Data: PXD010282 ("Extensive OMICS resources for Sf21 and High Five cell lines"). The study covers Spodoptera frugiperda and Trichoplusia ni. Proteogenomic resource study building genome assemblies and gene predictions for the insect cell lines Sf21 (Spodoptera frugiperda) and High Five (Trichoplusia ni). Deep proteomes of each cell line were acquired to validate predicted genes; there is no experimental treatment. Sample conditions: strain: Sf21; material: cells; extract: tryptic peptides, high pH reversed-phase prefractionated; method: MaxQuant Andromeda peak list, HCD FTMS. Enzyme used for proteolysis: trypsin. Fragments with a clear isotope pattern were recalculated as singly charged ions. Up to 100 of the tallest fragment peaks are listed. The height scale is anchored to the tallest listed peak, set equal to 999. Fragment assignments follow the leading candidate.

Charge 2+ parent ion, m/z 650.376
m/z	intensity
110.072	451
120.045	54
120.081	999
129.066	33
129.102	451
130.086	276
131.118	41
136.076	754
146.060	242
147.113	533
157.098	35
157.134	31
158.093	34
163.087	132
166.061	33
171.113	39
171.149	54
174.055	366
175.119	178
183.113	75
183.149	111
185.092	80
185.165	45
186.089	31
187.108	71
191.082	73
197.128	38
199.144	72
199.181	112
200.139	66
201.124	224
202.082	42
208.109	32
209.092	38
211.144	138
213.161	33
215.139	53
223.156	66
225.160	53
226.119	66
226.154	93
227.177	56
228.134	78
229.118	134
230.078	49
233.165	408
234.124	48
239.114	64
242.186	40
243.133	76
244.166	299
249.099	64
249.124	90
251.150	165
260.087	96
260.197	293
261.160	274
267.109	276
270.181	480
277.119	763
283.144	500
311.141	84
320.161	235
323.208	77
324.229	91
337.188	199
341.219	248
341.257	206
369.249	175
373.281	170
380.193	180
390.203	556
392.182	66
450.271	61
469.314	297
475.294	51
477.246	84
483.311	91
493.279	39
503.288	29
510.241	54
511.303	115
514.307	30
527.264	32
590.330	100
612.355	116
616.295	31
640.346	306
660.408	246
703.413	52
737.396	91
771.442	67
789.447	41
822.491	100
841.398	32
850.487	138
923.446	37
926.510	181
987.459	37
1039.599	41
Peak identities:
| m/z | ion |
|---|---|
| 110.072 | imm(H) |
| 120.081 | imm(F) |
| 129.102 | y1-H2O |
| 130.086 | y1-NH3 |
| 147.113 | y1 |
| 233.165 | a2 |
| 261.160 | b2 |
| 320.161 | y2-NH3 |
| 324.229 | internal PII |
| 337.188 | y2 |
| 380.193 | internal LHE |
| 450.271 | y3 |
| 477.246 | internal LHEP |
| 483.311 | a4 |
| 493.279 | internal LLHE |
| 511.303 | b4 |
| 514.307 | internal PIIW[Trp->Kynurenin] |
| 612.355 | a5 |
| 640.346 | b5 |
| 660.408 | y5 |
| 737.396 | b6 |
| 771.442 | y6-H2O |
| 789.447 | y6 |
| 822.491 | a7 |
| 850.487 | b7 |
| 926.510 | y7 |
| 1039.599 | y8 |
Peptide call: FLLHEPIIW[Trp->Kynurenin]K
Confidence in the match: 0.90
Modifications: oxidation to kynurenine on W9
Monoisotopic mass: 1298.7387 Da
Explained intensity: 38%
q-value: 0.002
Measured neutral mass: 1298.737 Da
Residues whose order the peaks leave open: F1-L2